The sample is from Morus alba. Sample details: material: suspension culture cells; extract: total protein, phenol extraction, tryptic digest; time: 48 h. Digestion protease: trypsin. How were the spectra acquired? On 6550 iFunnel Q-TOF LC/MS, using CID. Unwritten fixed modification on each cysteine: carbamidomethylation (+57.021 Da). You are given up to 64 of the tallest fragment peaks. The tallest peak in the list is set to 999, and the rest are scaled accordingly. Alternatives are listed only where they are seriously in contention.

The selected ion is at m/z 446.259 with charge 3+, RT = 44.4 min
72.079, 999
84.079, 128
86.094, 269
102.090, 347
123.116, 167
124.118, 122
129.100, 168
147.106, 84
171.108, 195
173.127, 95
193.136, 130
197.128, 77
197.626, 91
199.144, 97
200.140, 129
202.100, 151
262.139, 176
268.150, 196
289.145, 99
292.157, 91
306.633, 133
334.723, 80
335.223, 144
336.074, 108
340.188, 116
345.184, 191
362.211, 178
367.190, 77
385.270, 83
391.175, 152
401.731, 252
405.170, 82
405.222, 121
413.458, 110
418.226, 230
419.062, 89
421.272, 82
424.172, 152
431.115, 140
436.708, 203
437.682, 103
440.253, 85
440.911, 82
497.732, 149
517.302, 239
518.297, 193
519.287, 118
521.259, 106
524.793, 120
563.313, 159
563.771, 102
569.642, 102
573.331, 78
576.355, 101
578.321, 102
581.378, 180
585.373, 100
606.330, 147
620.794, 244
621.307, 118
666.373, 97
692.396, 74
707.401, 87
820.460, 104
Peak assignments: {"immonium V": 72.079, "immonium L/I": 86.094, "y8^2": 401.731, "y5": 517.302, "y4": 418.226, "b5^2": 268.150, "b7-18^2": 345.184, "y2": 262.139, "y1-18": 129.100, "b6": 606.330, "immonium K-17": 84.079, "b8": 820.460, "precursor-18^3": 440.253}
Matches:
* IHNIGATLVGVDK | 90%
Modifications: none
Calculated monoisotopic mass: 1335.7510 Da
Matched intensity: 33%
Backbone bonds with an ion: 5 of 12
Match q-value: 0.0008
Source protein: NADH dehydrogenase [ubiquinone] 1 alpha subcomplex subunit 12 (L484_019693, W9QKF5)
Protein positions: 250-262
Neutral mass: 1335.755 Da
Order taken from the database: I1-G5, T7-L8, G10-V11, D12-K13